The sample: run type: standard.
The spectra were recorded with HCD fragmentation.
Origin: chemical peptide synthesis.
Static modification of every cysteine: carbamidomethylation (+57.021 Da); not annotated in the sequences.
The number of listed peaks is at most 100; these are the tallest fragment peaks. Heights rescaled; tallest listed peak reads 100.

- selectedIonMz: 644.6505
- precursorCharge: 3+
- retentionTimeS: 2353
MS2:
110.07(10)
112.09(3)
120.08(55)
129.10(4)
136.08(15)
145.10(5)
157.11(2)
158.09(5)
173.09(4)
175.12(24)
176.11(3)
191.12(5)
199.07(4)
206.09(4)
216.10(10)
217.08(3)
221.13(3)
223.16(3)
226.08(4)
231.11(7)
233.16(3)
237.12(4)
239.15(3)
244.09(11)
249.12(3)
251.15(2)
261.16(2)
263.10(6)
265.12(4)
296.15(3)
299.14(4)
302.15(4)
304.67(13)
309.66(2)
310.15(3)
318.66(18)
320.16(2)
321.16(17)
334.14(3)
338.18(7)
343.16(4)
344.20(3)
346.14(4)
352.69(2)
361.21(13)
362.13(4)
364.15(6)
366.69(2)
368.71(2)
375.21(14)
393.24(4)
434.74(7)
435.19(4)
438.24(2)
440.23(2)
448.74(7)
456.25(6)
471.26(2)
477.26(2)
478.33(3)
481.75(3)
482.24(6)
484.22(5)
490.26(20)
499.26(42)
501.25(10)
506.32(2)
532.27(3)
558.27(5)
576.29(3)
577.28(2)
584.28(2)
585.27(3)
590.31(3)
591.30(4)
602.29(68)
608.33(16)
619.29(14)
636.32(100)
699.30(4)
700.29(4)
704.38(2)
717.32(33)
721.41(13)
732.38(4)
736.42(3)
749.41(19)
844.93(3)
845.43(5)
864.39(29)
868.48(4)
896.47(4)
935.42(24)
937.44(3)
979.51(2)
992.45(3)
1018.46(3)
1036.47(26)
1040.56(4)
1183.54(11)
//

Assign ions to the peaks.
ion	m/z
y1+ +R	175.12
y2+ +Y	338.18
y3+ +Y	501.25
y4+ +T	602.29
y5+ +D	717.32
y6+ +F	864.39
y7+ +A	935.42
y8+ +T	1036.47
y9+ +F	1183.54
y13++	844.93
b2+ +NE	244.09
b3+ +V	343.16
b4+ +R	499.26
b5+ +H	636.32
b5++	318.66
b6+ +I	749.41
b6++	375.21
b7+ +F	896.47
b7++	448.74
y1-H2O+	157.11
y1-NH3+	158.09
y2-NH3+	321.16
y3-NH3+	484.22
y4-H2O+	584.28
y4-NH3+	585.27
y5-H2O+	699.30
y5-NH3+	700.29
y8-H2O+	1018.46
b2-H2O+	226.08
b5-NH3+	619.29
b5-H2O++	309.66
b5-NH3++	310.15
b6-NH3+	732.38
b6-NH3++	366.69
b7-NH3++	440.23
b8-H2O+	979.51
b8-H2O++	490.26
a2+	216.10
a4+	471.26
a5+	608.33
a6+	721.41
a7+	868.48
TA-CO internal	145.10
TA internal	173.09
FT-CO internal	221.13
HI-CO internal	223.16
FT-H2O internal	231.11
IF-CO internal	233.16
TY-CO internal	237.12
FT internal	249.12
HI internal	251.15
IF internal	261.16
FD internal	263.10
TY internal	265.12
FTA-H2O internal	302.15
FTA internal	320.16
AFD internal	334.14
FDT-H2O internal	346.14
FDT internal	364.15
VRH internal	393.24
TAFD internal	435.19
VRHI internal	506.32
imm(H)	110.07
imm(R-NH3)	112.09
imm(F)	120.08
imm(Y)	136.08
y13++ iso1	845.43

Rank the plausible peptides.
* NEVRHIFTAFDTYYR (confidence 0.99)

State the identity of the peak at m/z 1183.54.
The ion observed at m/z 1183.54 is y9+. It represents the last 9 residues (FTAFDTYYR), charge 1+.